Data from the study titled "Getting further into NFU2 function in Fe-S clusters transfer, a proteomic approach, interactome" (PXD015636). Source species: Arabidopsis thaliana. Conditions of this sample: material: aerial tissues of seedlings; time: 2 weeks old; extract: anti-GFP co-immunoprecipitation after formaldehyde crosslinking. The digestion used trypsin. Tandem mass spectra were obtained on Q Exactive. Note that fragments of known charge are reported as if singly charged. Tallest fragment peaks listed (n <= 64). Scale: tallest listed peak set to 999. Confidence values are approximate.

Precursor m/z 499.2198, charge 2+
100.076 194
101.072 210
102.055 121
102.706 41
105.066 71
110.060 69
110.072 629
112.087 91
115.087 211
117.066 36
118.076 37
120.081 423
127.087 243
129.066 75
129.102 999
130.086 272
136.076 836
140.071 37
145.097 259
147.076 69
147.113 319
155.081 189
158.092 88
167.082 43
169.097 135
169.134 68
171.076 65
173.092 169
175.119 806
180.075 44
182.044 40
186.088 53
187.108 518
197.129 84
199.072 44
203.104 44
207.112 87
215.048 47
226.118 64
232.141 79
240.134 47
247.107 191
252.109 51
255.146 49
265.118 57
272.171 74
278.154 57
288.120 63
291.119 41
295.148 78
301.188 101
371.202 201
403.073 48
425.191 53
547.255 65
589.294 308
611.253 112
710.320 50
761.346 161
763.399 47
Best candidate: ATDVDAM(ox)MK
Confidence: high
Other candidates: ATDVDAMM(ox)K (very low)
Calculated monoisotopic mass: 996.4256 Da | Error: -0.6 ppm | Matched intensity: 28% | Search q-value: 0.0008
Ions assigned, taking the likeliest candidate:
100.076 194 "unknown"
101.072 210 "unknown"
102.055 121 "unknown"
102.706 41 "unknown"
105.066 71 "unknown"
110.060 69 "unknown"
110.072 629 "unknown"
112.087 91 "unknown"
115.087 211 "unknown"
117.066 36 "unknown"
118.076 37 "unknown"
120.081 423 "unknown"
127.087 243 "unknown"
129.066 75 "unknown"
129.102 999 "y1-H2O"
130.086 272 "y1-NH3"
136.076 836 "unknown"
140.071 37 "unknown"
145.097 259 "a2"
147.076 69 "unknown"
147.113 319 "y1"
155.081 189 "b2-H2O"
158.092 88 "unknown"
167.082 43 "unknown"
169.097 135 "unknown"
169.134 68 "unknown"
171.076 65 "unknown"
173.092 169 "b2"
175.119 806 "unknown"
180.075 44 "unknown"
182.044 40 "unknown"
186.088 53 "unknown"
187.108 518 "unknown"
197.129 84 "unknown"
199.072 44 "unknown"
203.104 44 "unknown"
207.112 87 "unknown"
215.048 47 "unknown"
226.118 64 "unknown"
232.141 79 "unknown"
240.134 47 "unknown"
247.107 191 "unknown"
252.109 51 "unknown"
255.146 49 "unknown"
265.118 57 "unknown"
272.171 74 "unknown"
278.154 57 "y2"
288.120 63 "b3"
291.119 41 "unknown"
295.148 78 "unknown"
301.188 101 "unknown"
371.202 201 "unknown"
403.073 48 "unknown"
425.191 53 "y3"
547.255 65 "y5-CH4SO"
589.294 308 "unknown"
611.253 112 "y5"
710.320 50 "y6"
761.346 161 "y7-CH4SO"
763.399 47 "unknown"